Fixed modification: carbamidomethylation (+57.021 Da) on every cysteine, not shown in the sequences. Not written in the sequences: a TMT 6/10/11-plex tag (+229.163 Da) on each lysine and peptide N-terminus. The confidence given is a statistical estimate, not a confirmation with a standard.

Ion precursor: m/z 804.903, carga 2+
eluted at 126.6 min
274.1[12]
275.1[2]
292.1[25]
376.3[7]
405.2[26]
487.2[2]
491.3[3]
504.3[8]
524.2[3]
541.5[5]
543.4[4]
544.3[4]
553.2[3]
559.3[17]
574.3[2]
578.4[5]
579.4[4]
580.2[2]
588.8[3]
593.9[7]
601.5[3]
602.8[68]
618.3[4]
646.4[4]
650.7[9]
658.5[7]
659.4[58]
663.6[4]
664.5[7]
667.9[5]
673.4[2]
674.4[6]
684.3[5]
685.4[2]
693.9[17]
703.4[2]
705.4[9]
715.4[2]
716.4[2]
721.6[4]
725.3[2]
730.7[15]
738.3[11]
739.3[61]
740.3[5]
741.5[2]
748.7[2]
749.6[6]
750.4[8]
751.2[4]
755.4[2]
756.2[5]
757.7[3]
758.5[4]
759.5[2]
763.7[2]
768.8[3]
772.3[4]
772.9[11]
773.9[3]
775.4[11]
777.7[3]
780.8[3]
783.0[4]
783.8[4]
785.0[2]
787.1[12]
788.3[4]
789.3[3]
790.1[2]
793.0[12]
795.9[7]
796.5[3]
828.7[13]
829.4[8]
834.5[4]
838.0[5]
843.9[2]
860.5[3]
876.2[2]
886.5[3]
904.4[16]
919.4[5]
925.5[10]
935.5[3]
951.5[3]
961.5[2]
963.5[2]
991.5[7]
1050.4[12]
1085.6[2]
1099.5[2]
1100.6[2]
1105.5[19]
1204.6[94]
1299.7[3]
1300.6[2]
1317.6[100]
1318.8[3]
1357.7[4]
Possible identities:
- ETVSEESNVLCL 0.99
Modified residues: only the fixed ones
Formula: C64[13C]4H114N15[15N]O26S
Calculated monoisotopic mass: 1607.7915 Da
Explained intensity: 40%
Bonds covered: 8 of 11
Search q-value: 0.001
Protein's organism: Homo sapiens
Order taken from the database: E1-V3, C11-L12
Marked peaks: 274.1 is y2-H2O | 292.1 is y2 | 405.2 is y3 | 504.3 is y4 | 559.3 is b3 | 646.4 is b4 | 705.4 is y6 | 775.4 is b5 | 834.5 is y7 | 886.5 is b6-H2O | 904.4 is b6 | 991.5 is b7 | 1050.4 is y9 | 1105.5 is b8 | 1204.6 is b9 | 1299.7 is b10-H2O | 1317.6 is b10 | 1318.8 is b10 isotope

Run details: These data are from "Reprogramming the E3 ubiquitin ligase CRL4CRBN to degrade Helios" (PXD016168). In terms of species, the sample is from Homo sapiens. Recorded for this sample: run type: fraction series; strain: Jurkat; material: cells; health: T-cell acute lymphoblastic leukemia cell line; time: 4 hours; tmt channels: vehicle (DMSO) x3, ALV1 1 µM, ALV2 1 µM; fraction: 4. Enzyme used for proteolysis: trypsin. Spectra were acquired by CID fragmentation; the instrument was Orbitrap Fusion Lumos. Expect fragment mass errors of up to 0.5 m/z.